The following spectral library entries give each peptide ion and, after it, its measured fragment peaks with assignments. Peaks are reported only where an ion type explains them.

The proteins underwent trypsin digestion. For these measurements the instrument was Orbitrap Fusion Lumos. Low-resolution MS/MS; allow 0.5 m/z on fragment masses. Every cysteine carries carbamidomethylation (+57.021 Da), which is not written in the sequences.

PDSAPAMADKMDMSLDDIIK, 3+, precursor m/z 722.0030
104.06(10) [imm(M)]
129.02(69) [y1-H2O]
147.12(61) [y1]
185.14(72) [a2]
213.07(92) [b2]
260.14(43) [y2]
300.12(100) [b3]
343.11(33) [a4]
353.14(29) [b4-H2O]
371.18(42) [b4]
372.17(15) [b4 isotope]
373.21(19) [y3]
440.22(12) [a5]
488.26(24) [y4]
539.26(19) [b6]
603.22(16) [y5]
604.36(8) [y5 isotope]
655.01(13) [y11++]
712.31(10) [y12++]
716.46(20) [y6]
803.38(15) [y7]
813.65(22) [y14++]
896.64(21) [b17++]
897.34(15) [y16++]
934.37(21) [y8]
935.49(14) [y8 isotope]
P(correct): 99%